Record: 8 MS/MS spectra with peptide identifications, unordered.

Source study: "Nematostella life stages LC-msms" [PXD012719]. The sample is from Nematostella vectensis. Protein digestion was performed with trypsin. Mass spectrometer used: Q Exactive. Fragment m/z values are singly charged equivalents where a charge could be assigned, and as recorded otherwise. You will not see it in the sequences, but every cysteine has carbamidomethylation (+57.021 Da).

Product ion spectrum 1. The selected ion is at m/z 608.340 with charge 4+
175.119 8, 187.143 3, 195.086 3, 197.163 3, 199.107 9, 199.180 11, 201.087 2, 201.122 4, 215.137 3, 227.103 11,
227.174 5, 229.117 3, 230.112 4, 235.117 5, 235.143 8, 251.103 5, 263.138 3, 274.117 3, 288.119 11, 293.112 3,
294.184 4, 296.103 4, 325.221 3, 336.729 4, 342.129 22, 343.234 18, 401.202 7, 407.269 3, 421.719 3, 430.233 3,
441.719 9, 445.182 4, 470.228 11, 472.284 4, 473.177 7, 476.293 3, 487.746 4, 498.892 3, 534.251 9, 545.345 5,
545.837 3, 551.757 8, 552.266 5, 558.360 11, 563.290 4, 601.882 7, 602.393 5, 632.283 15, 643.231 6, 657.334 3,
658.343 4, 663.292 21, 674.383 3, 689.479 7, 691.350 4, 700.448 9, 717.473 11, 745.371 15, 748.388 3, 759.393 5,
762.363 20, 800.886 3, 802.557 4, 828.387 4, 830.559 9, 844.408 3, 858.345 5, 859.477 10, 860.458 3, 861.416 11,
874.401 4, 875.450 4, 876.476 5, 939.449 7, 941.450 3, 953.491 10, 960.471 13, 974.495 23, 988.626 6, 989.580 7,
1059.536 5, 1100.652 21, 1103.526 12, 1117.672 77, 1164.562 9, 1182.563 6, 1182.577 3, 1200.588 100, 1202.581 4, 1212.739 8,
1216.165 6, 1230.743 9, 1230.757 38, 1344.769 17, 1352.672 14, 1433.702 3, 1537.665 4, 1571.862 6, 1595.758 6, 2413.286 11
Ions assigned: y3 +PVK at 343.23 | y5 +SK at 558.36 | y7 +WD at 859.48 | y7++ at 430.23 | y8 +D at 974.50 | y8++ at 487.75 | y9 +E at 1103.53 | y9++ at 552.27 | y10 +P at 1200.59 | y11++ +I at 657.33 | y14++ +SAE at 800.89 | b6 at 717.47 | b7 +L at 830.56 | b9 +SA at 988.63 | b10 +E at 1117.67 | b11 +I at 1230.76 | b14 +PED at 1571.86 | y3-H2O at 325.22 | y7-NH3++ at 421.72 | y10-H2O at 1182.58 | y13-H2O++ at 748.39 | b5-NH3++ at 294.18 | b6-NH3 at 700.45 | b7-NH3++ at 407.27 | b10-NH3 at 1100.65 | b11-H2O at 1212.74 | a6 at 689.48 | a7 at 802.56 | int. PE-CO at 199.11 | int. LL-CO at 199.18 | int. AE at 201.09 | int. LS at 201.12 | int. PE at 227.10 | int. LL at 227.17 | int. PH at 235.12 | int. SAE at 288.12 | int. PED at 342.13 | int. LSAE at 401.20 | int. LKPH at 476.29 | int. PEDWD at 643.23
Peptide: KLKPHLLSAEIPEDWDSKPVK
Certainty: 99%
Runners-up: none close
Modifications: none | Theoretical neutral mass: 2429.3318 Da | Cleavages seen: 10 of 20 | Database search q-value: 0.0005 | Organism: Nematostella vectensis

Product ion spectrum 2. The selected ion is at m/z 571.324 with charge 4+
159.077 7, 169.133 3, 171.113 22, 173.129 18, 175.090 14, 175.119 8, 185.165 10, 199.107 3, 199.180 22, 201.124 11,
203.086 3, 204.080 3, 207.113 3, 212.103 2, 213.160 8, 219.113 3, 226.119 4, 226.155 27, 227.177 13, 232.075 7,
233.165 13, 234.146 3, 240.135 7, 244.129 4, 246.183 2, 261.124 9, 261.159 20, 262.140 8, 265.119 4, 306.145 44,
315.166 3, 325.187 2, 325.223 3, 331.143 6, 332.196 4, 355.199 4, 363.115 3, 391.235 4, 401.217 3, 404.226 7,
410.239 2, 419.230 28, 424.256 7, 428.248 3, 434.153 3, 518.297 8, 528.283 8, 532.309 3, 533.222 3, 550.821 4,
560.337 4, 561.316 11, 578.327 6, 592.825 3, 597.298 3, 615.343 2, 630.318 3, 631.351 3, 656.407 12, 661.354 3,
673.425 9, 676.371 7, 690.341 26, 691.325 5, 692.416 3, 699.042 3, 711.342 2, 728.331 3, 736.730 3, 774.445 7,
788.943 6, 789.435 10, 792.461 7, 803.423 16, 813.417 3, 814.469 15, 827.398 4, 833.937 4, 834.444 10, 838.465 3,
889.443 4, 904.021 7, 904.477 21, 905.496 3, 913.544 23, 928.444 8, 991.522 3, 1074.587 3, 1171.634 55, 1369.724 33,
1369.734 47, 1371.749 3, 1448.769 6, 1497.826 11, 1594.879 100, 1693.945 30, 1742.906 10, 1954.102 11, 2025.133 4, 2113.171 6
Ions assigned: y2 +DK at 262.14 | y6 at 690.34 | y7 +L at 803.42 | y8 +T at 904.48 | y10 +GL at 1074.59 | y11 +P at 1171.63 | y13 +PT at 1369.73 | y14 +K at 1497.83 | y15 +P at 1594.88 | y16 +V at 1693.95 | y17++ +L at 904.02 | y18 +F at 1954.10 | y19 +A at 2025.13 | b2 +GI at 171.11 | b9 at 913.54 | y2-H2O at 244.13 | y15-H2O++ at 788.94 | y15-NH3++ at 789.44 | y16-H2O++ at 838.47 | b3-H2O at 240.14 | int. SA at 159.08 | int. IS-CO at 173.13 | int. LV-CO at 185.17 | int. PT at 199.11 | int. IS at 201.12 | int. LV at 213.16 | int. AF at 219.11 | int. PK at 226.16 | int. FL-CO at 233.17 | int. FL at 261.16 | int. SAF at 306.15 | int. VPK at 325.22 | int. AFL at 332.20 | int. ISAF at 419.23 | int. PKPT at 424.26 | int. PKPTPG at 578.33
Peptide: GISAFLVPKPTPGLTLGNKEDK
Certainty: 99%
Runners-up: none close
Modifications: none | Theoretical neutral mass: 2281.2682 Da | Cleavages seen: 14 of 21 | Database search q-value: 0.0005 | Organism: Nematostella vectensis

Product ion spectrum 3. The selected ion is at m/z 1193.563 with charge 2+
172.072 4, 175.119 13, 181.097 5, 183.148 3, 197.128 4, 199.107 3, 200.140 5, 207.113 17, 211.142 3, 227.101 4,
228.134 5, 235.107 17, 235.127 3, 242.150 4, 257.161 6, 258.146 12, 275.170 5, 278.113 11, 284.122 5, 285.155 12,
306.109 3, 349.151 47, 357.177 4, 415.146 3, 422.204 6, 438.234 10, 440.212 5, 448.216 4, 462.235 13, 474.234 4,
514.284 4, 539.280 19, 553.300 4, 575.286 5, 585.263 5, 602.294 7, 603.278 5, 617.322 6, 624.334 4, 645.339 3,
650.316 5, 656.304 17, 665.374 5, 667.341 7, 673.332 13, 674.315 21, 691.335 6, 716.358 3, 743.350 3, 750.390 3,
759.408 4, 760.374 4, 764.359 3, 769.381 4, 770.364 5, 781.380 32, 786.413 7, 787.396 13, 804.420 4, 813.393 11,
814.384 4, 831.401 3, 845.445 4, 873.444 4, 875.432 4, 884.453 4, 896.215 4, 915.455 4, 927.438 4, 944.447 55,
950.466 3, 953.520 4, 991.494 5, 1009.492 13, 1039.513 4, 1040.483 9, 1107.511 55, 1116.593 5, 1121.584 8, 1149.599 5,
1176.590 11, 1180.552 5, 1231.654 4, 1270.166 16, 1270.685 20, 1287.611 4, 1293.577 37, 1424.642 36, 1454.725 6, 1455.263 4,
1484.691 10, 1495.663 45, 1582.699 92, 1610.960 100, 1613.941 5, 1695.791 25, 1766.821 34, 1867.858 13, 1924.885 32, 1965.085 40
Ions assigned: y2 +QK at 275.17 | y3 +Y at 438.23 | y4 +T at 539.28 | y5 +Q at 667.34 | y6 +N at 781.38 | y7 +Y at 944.45 | y8 +Y at 1107.51 | y9 +W at 1293.58 | y10 +M at 1424.64 | y11 +A at 1495.66 | y12 +S at 1582.70 | y13 +L at 1695.79 | y14 +A at 1766.82 | y15 +T at 1867.86 | y16 +G at 1924.89 | b2 +AY at 235.11 | b3 +N at 349.15 | b4 +L at 462.24 | b7 +GTA at 691.34 | b8 +L at 804.42 | y2-H2O at 257.16 | y2-NH3 at 258.15 | y5-NH3 at 650.32 | y6-NH3 at 764.36 | b6-H2O at 602.29 | b6-NH3 at 603.28 | b7-H2O at 673.33 | b7-NH3 at 674.32 | b8-H2O at 786.41 | b8-NH3 at 787.40 | b9-H2O at 873.44 | a2 at 207.11 | int. NL-CO at 200.14 | int. NL at 228.13 | int. YN at 278.11 | int. NLG at 285.16 | int. YNLG at 448.22
Peptide: AYNLGTALSAMWYYNQTYQK
Certainty: 99%
Runners-up: none close
Modifications: none | Theoretical neutral mass: 2385.1100 Da | Cleavages seen: 17 of 19 | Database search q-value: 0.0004 | Organism: Nematostella vectensis

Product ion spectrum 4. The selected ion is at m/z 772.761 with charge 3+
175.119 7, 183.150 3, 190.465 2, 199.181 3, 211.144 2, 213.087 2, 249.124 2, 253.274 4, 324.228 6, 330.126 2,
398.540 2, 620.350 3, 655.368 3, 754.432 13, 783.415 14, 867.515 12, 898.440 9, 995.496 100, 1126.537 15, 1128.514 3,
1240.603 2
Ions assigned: y1 +R at 175.12 | y5 at 620.35 | y6 +Y at 783.42 | y7 +D at 898.44 | y8 +P at 995.50 | y9 +M at 1126.54 | b6 at 655.37 | b7 +V at 754.43 | b8 +L at 867.52 | a2 at 199.18 | int. LP-CO at 183.15 | int. LP at 211.14 | int. PD at 213.09 | int. LPL at 324.23
Peptide: LLEEAVVLPLLMPDYFQGIR
Certainty: 90%
Runners-up: none close
Modifications: none | Theoretical neutral mass: 2315.2599 Da | Cleavages seen: 9 of 19 | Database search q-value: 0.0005 | Organism: Nematostella vectensis

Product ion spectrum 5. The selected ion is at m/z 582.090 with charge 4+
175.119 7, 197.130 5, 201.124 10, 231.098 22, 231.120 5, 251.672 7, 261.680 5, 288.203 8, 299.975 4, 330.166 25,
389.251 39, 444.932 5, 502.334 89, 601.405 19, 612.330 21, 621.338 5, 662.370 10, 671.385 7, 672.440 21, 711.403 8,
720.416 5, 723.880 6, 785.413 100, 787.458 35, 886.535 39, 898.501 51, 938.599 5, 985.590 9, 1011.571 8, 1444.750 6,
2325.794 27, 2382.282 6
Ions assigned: y1 +R at 175.12 | y2 +I at 288.20 | y3 +T at 389.25 | y4 +L at 502.33 | y4++ at 251.67 | y5 +V at 601.41 | y6 +A at 672.44 | y7 +D at 787.46 | y8 +V at 886.54 | y9 +V at 985.59 | b7 at 785.41 | b8 +L at 898.50 | b9 +L at 1011.57 | b11++ +TE at 621.34 | b13++ +VV at 720.42 | b11-H2O++ at 612.33 | b12-NH3++ at 662.37 | b13-H2O++ at 711.40 | int. TE at 231.10 | int. TEV at 330.17
Peptide: VRTELADLLTEVVVDAVLTIR
Certainty: 99%
Runners-up: none close
Modifications: none | Theoretical neutral mass: 2324.3315 Da | Cleavages seen: 13 of 20 | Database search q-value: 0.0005 | Organism: Nematostella vectensis

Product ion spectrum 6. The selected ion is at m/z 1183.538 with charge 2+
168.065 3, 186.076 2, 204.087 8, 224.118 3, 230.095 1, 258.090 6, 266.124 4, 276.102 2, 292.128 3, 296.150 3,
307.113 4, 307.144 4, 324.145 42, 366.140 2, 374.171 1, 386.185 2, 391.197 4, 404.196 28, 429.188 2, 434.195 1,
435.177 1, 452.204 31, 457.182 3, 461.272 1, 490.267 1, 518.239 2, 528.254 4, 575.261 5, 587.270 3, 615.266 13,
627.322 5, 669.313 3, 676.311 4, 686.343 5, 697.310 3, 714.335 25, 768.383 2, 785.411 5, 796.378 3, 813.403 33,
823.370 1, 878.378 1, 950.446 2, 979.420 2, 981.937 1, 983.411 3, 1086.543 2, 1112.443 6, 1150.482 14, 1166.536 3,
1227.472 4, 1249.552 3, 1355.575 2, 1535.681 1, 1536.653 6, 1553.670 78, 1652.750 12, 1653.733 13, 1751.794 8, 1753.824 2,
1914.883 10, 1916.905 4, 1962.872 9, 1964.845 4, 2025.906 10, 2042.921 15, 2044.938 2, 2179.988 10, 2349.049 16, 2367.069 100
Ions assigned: y2 +CK at 307.14 | y3 +P at 404.20 | y4 +N at 518.24 | y5 +G at 575.26 | y6 +T at 676.31 | y7 +F at 823.37 | y8 +C at 983.41 | y9 +E at 1112.44 | y10 +D at 1227.47 | y11 +K at 1355.58 | y13 +PT at 1553.67 | y14 +V at 1652.75 | y15 +V at 1751.79 | y16 +Y at 1914.88 | y17 +Q at 2042.92 | y18 +H at 2179.99 | b2 +WH at 324.15 | b3 +Q at 452.20 | b4 +Y at 615.27 | b5 +V at 714.34 | b6 +V at 813.40 | b16 at 1962.87 | b16++ at 981.94 | y3-H2O at 386.19 | y13-H2O at 1535.68 | y13-NH3 at 1536.65 | y17-NH3 at 2025.91 | b3-H2O at 434.20 | b3-NH3 at 435.18 | b5-NH3 at 697.31 | b6-NH3 at 796.38 | a2 at 296.15 | a4 at 587.27 | a5 at 686.34 | a6 at 785.41 | int. PC-CO at 230.10 | int. PC at 258.09 | int. HQ at 266.12 | int. QY at 292.13 | int. QYV at 391.20 | int. HQY at 429.19 | int. QYVV at 490.27 | int. HQYV at 528.25
Peptide: WHQYVVPTKDECFTGNPCK
Certainty: 99%
Runners-up: none close
Modifications: only the fixed ones | Theoretical neutral mass: 2365.0620 Da | Cleavages seen: 16 of 18 | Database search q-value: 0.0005 | Organism: Nematostella vectensis

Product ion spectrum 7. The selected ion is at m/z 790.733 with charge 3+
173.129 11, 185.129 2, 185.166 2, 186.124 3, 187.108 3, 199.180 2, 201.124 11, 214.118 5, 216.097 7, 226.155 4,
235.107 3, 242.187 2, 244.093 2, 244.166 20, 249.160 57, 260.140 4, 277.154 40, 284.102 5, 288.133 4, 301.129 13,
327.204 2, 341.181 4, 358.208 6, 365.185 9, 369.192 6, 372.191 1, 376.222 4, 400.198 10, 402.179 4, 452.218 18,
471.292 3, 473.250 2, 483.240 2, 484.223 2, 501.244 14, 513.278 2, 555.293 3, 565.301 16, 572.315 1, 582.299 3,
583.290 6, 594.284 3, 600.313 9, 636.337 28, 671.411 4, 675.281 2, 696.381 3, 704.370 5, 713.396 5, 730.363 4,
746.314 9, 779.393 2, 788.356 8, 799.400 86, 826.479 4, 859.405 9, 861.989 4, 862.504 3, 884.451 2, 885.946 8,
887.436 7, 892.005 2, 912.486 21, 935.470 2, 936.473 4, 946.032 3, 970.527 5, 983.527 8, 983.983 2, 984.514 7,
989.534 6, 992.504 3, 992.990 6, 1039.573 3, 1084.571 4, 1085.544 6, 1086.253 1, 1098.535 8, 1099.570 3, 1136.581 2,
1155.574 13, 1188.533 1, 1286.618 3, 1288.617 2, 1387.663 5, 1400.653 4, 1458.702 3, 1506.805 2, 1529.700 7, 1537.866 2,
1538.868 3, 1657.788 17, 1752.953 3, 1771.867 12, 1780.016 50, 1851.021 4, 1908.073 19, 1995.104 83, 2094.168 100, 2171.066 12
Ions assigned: y3 +SMK at 365.19 | y4 +S at 452.22 | y5 +L at 565.30 | y6 +A at 636.34 | y7 +Y at 799.40 | y7++ at 400.20 | y8 +I at 912.49 | y9 +A at 983.53 | y10 +D at 1098.54 | y11 +G at 1155.57 | y12 +M at 1286.62 | y13 +N at 1400.65 | y14 +E at 1529.70 | y15 +K at 1657.79 | y16++ +I at 885.95 | y17++ +V at 935.47 | y18++ +N at 992.50 | y19++ +W at 1085.54 | b2 +VT at 201.12 | b4 +WN at 501.24 | b5 +V at 600.31 | b6 +I at 713.40 | b8 +KE at 970.53 | b9 +N at 1084.57 | b12 +MGD at 1387.66 | b13 +A at 1458.70 | y2-H2O at 260.14 | y18-NH3++ at 983.98 | b3-H2O at 369.19 | b4-H2O at 483.24 | b4-NH3 at 484.22 | b5-H2O at 582.30 | b5-NH3 at 583.29 | b6-NH3 at 696.38 | b15-NH3++ at 859.41 | a2 at 173.13 | a4 at 473.25 | a5 at 572.32 | int. GDA at 244.09 | int. NVI at 327.20 | int. TWN at 402.18 | int. WNVI at 513.28
Peptide: VTWNVIKENMGDAIYALSSMK
Certainty: 99%
Runners-up: none close
Modifications: none | Theoretical neutral mass: 2369.1759 Da | Cleavages seen: 17 of 20 | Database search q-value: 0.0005 | Organism: Nematostella vectensis

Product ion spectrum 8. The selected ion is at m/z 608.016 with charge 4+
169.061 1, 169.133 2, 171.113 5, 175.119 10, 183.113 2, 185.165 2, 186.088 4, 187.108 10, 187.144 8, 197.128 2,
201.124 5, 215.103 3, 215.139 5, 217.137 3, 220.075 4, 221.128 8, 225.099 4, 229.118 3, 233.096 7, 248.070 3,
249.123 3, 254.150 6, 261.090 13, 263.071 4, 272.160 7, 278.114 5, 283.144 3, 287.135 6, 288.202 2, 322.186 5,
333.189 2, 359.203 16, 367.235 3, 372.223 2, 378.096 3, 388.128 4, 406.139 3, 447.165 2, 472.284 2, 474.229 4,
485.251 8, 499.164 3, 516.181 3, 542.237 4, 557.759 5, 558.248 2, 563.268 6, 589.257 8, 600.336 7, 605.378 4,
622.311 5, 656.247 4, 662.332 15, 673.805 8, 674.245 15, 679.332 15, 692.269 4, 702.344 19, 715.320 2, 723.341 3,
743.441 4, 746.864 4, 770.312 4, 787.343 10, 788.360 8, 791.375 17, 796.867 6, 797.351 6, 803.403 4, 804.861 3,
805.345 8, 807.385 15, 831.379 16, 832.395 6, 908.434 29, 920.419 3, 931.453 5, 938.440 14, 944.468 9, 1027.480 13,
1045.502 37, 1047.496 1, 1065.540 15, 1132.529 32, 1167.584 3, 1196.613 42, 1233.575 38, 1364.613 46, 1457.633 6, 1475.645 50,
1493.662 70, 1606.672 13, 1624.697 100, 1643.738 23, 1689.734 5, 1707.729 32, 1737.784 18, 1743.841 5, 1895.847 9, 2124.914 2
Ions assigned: y1 +R at 175.12 | y2 +F at 322.19 | y3 +Y at 485.25 | y4 +H at 622.31 | y5 +G at 679.33 | y6 +Q at 807.39 | y7 +T at 908.43 | y8 +H at 1045.50 | y9 +S at 1132.53 | y10 +T at 1233.58 | y11 +M at 1364.61 | y12 +E at 1493.66 | y13 +M at 1624.70 | y13+++ at 542.24 | y14 +I at 1737.78 | y16 +GT at 1895.85 | b3 +TGQ at 287.14 | b4 +C at 447.17 | b7 +SGT at 692.27 | b8 +I at 805.35 | y8-H2O at 1027.48 | y9-H2O++ at 557.76 | y9-NH3++ at 558.25 | y11-H2O++ at 673.81 | y12-H2O at 1475.65 | y13-H2O at 1606.67 | y18-H2O at 2124.91 | b5-H2O at 516.18 | b8-H2O at 787.34 | int. GQ at 186.09 | int. TI-CO at 187.14 | int. TI-H2O at 197.13 | int. TI at 215.14 | int. CS-CO at 220.08 | int. SH at 225.10 | int. MT at 233.10 | int. CS at 248.07 | int. GTI-H2O at 254.15 | int. ME at 261.09 | int. GTI at 272.16 | int. CSGT at 406.14
Peptide: TGQCSGTIMEMTSHTQGHYFR
Certainty: 99%
Runners-up: none close
Modifications: only the fixed ones | Theoretical neutral mass: 2428.0358 Da | Cleavages seen: 17 of 20 | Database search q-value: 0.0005 | Organism: Nematostella vectensis